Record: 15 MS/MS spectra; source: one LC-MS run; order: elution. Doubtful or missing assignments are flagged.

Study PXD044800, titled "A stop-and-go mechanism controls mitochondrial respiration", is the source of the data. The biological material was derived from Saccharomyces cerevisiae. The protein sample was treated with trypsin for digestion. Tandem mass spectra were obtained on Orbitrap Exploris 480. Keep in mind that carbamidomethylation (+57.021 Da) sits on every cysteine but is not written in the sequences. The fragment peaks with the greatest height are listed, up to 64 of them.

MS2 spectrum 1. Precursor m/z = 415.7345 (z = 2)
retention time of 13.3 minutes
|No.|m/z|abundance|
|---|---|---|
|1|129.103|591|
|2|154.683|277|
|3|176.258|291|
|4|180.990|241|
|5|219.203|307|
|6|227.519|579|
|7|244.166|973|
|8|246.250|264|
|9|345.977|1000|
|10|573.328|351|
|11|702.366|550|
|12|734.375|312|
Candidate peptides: {"KEVTEPK": 0.85, "other": 0.15}
Modifications: none
Elemental formula: C36H63N9O13
Matched intensity: 43%
Bond coverage: 3 of 6
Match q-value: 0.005
Species: Saccharomyces cerevisiae
Ions assigned:
  129.103 y1-H2O
  244.166 y2
  573.328 y5
  702.366 y6

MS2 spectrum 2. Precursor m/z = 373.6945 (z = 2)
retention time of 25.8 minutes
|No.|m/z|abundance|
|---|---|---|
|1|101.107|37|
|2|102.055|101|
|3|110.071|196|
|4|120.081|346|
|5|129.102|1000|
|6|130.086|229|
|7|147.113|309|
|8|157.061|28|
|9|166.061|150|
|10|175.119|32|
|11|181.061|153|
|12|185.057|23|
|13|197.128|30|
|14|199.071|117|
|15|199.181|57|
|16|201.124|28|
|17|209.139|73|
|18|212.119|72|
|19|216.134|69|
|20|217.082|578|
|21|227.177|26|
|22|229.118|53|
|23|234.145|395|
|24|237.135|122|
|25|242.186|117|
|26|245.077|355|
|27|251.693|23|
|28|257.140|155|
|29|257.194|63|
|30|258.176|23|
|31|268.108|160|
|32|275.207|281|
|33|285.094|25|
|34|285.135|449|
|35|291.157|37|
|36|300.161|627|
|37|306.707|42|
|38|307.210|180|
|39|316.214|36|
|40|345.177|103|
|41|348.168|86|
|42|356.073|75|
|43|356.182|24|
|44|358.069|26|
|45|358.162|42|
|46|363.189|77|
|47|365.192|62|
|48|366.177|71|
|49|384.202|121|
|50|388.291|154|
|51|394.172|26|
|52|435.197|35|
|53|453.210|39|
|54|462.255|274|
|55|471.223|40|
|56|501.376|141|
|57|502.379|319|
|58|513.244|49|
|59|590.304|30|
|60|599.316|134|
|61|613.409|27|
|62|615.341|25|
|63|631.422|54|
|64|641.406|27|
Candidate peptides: not identified

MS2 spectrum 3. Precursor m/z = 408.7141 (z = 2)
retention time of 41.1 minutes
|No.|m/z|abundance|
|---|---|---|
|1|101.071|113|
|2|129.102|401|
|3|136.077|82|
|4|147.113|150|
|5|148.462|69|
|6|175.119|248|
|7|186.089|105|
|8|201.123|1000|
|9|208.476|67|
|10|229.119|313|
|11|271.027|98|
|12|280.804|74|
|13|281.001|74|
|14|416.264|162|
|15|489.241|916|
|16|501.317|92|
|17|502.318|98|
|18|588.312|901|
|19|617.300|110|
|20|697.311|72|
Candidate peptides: {"DLVGQER": 0.55, "other": 0.45}
Ions assigned:
  101.071 Q immonium
  175.119 y1
  186.089 GQ internal
  201.123 a2
  229.119 b2
  489.241 y4
  588.312 y5

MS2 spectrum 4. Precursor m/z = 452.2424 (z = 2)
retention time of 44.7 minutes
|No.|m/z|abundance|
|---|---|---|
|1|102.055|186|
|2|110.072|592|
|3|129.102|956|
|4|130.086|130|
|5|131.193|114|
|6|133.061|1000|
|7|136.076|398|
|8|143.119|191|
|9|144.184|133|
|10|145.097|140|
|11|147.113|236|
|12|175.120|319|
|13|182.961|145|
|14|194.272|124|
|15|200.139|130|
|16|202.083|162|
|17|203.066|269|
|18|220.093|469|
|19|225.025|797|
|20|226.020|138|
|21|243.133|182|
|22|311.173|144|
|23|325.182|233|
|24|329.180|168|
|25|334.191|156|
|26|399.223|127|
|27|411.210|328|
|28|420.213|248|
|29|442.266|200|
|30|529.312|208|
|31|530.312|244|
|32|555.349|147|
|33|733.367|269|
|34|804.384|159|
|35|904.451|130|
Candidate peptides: {"AKELLESN": 0.90}
Modifications: none
Elemental formula: C38H66N10O15
Matched intensity: 30%
Bond coverage: 6 of 7
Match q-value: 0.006
Species: Saccharomyces cerevisiae
Ions assigned:
  102.055 E immonium
  133.061 y1
  200.139 b2
  202.083 y2-H2O
  203.066 y2-NH3
  220.093 y2
  311.173 b3-H2O
  329.180 b3
  442.266 b4
  555.349 b5

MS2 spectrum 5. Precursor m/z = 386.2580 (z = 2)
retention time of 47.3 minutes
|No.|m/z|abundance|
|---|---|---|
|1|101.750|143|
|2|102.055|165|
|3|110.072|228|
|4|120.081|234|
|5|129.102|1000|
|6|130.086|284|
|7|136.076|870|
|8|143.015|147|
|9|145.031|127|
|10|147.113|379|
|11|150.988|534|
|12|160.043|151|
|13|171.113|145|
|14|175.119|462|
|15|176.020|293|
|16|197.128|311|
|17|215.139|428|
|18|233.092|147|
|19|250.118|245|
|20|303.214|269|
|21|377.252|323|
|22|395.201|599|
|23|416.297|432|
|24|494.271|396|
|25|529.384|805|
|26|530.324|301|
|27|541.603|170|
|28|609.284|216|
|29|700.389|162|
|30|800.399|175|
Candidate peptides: none found

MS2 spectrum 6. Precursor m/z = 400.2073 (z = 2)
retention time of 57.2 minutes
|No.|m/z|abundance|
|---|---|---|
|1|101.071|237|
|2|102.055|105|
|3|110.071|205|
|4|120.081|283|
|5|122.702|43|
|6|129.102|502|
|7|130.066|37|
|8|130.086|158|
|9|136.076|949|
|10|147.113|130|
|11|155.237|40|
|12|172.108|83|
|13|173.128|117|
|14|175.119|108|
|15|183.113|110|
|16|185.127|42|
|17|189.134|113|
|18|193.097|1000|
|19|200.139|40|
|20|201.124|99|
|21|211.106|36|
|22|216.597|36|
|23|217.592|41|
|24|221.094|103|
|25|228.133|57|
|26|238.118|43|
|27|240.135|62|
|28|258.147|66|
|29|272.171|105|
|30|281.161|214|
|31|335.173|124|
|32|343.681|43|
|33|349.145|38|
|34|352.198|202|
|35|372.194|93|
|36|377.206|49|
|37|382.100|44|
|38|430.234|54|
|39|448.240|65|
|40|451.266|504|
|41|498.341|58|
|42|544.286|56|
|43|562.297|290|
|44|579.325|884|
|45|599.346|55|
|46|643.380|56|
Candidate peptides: no confident match

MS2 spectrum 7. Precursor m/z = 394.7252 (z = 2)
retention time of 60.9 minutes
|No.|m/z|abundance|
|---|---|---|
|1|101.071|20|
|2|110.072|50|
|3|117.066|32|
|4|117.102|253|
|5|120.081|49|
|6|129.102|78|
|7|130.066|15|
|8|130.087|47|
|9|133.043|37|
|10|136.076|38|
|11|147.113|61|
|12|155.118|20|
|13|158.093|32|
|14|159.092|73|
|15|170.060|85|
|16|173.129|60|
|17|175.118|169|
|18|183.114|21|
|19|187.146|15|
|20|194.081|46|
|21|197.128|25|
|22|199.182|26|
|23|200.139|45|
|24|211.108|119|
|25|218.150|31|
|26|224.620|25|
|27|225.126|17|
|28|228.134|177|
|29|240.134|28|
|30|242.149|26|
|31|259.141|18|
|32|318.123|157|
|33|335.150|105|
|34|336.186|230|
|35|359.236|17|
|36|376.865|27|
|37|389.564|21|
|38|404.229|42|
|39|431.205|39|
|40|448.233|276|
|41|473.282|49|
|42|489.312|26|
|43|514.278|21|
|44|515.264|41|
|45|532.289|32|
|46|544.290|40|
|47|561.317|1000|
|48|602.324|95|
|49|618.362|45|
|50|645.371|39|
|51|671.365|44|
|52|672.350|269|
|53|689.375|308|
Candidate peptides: unidentified

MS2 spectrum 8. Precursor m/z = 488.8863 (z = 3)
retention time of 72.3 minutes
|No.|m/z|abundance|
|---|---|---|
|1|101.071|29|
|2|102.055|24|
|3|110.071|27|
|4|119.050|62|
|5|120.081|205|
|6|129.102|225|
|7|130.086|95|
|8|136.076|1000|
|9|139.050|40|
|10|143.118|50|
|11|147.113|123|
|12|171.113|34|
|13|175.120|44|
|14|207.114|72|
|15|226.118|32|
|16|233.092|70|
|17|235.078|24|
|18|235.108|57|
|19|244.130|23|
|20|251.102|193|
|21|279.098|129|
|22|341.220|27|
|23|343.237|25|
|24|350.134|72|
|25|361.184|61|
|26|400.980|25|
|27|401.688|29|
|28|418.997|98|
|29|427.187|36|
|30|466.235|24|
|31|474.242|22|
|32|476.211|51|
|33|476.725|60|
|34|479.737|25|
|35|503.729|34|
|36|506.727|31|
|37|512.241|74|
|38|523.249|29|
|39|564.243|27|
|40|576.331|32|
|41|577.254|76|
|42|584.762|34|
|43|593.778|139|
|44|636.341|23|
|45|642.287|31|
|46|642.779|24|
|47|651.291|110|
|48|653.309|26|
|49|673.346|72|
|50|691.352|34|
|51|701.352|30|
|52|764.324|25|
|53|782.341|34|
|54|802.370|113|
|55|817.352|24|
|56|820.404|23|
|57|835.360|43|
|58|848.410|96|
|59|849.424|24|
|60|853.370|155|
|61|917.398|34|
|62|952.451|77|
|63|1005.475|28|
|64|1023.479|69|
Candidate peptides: unknown

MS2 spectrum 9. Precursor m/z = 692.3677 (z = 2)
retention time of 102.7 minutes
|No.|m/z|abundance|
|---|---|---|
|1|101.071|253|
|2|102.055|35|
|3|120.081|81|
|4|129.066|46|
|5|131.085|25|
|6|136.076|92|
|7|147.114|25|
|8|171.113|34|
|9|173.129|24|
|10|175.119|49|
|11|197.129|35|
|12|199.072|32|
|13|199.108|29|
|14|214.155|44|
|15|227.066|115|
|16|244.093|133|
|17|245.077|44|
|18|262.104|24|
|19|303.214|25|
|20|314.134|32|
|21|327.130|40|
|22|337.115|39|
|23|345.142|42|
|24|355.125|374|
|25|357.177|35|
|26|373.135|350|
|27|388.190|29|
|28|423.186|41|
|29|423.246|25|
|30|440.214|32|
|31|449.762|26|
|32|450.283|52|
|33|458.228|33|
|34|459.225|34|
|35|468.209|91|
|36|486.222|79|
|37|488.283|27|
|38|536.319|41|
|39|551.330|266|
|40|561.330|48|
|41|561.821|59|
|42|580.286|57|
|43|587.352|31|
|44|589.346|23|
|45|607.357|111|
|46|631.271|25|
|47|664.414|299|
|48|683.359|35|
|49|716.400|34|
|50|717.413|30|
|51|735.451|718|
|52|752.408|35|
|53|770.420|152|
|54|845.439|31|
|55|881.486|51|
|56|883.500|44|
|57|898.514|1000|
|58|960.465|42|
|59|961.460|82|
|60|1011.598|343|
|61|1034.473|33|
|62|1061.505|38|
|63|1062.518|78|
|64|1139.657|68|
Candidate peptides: unassigned

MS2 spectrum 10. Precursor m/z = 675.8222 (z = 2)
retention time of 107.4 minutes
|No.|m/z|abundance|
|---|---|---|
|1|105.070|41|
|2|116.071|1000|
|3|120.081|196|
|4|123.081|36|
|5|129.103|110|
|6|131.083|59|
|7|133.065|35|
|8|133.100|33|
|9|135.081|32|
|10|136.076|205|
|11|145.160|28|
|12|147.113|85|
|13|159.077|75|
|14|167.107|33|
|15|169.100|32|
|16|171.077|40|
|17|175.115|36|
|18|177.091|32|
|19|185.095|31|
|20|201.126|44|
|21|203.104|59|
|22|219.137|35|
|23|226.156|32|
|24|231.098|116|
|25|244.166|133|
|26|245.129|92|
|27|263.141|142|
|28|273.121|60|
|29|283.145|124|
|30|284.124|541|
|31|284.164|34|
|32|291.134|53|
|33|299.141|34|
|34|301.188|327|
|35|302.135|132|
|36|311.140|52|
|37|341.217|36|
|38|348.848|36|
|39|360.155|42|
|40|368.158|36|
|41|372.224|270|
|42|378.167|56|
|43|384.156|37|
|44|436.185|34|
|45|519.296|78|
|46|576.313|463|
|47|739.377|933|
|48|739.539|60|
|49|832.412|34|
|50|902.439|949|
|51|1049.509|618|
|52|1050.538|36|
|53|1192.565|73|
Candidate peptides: unassigned

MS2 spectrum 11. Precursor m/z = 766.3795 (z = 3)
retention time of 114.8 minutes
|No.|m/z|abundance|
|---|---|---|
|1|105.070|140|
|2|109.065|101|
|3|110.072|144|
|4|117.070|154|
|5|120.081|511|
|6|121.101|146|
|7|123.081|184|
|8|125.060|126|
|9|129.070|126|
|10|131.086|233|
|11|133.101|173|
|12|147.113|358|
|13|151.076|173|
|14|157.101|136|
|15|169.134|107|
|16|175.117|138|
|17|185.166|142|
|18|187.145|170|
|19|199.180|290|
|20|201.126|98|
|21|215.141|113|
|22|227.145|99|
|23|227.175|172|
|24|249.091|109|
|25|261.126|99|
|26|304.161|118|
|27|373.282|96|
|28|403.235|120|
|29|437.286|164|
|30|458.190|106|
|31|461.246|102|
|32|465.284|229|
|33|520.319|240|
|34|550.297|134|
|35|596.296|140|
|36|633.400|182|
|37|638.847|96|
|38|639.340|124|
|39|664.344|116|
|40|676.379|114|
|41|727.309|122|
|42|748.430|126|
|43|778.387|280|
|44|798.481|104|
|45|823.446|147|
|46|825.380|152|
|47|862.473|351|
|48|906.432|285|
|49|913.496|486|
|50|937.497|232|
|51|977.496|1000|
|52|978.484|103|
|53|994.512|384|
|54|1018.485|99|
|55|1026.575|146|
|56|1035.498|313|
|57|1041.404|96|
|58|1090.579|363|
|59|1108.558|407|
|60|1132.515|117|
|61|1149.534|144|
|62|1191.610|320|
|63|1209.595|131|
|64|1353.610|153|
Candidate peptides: {"LVM[Oxidation]TPVSSLGFNEQNNFVER": 0.99}
Modifications: oxidation on M3
Elemental formula: C100H157N27O33S
Matched intensity: 22%
Bond coverage: 11 of 19
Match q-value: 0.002
Species: Saccharomyces cerevisiae
Ions assigned:
  120.081 F immonium
  175.117 y1
  185.166 a2
  304.161 y2
  403.235 y3
  461.246 b4
  550.297 y4
  664.344 y5
  778.387 y6
  906.432 y7
  1035.498 y8
  1132.515 y9-NH3
  1149.534 y9
  1353.610 y11
Probable co-eluting peptide: IITHPNFNGNTLDNDIM[Oxidation]LIK (3+), giving y1 147.113, b2 227.175, y3 373.282, b4 465.284, y4 520.319, y5 633.400, b6 676.379, y6 748.430, b7 823.446, y7 862.473, b8 937.497, y8 977.496, b9 994.512, y9 1090.579, b10 1108.558

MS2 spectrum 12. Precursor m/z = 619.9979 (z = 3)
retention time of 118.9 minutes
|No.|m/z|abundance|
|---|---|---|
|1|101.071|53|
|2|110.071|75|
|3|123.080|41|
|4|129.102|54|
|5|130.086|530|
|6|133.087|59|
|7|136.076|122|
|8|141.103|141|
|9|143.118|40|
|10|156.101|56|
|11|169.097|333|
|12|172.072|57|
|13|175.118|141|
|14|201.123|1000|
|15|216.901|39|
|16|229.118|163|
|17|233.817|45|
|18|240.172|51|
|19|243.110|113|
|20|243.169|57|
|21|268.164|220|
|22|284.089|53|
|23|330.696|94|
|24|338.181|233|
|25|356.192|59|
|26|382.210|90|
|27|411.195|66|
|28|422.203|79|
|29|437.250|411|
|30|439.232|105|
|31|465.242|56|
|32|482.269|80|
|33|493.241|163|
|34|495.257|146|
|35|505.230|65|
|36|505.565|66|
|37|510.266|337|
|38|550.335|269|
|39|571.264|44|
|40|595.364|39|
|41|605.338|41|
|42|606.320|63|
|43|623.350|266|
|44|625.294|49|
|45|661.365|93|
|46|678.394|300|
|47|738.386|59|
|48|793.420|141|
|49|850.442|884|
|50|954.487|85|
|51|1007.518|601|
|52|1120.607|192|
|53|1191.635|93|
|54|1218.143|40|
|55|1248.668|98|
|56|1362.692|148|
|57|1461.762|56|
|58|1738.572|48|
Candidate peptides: no confident match

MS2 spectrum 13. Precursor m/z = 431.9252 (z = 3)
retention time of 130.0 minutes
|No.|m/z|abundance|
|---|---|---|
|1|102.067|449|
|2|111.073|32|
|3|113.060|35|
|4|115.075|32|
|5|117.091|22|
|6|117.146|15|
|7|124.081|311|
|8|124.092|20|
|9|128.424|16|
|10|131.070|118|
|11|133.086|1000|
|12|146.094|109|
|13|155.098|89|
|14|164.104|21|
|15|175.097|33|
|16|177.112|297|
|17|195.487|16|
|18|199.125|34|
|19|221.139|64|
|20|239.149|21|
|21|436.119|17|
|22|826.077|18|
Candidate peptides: no reliable match

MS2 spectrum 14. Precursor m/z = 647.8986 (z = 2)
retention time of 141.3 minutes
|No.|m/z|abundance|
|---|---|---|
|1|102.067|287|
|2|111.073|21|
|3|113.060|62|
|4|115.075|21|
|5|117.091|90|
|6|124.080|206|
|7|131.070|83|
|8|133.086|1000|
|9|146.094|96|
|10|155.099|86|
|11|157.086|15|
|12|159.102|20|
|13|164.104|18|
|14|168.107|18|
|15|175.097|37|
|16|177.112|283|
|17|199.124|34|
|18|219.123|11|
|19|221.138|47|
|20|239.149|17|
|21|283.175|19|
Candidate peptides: no peptide assigned

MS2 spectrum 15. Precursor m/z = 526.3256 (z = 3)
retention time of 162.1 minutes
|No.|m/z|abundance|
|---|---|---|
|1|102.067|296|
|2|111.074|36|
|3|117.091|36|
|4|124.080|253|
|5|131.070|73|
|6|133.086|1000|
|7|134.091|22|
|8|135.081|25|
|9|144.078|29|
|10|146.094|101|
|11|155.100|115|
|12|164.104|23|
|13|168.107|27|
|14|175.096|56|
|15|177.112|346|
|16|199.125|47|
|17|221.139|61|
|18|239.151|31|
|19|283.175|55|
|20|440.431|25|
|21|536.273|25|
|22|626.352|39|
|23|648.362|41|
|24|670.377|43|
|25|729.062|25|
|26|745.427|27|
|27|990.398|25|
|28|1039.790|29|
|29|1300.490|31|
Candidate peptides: unassigned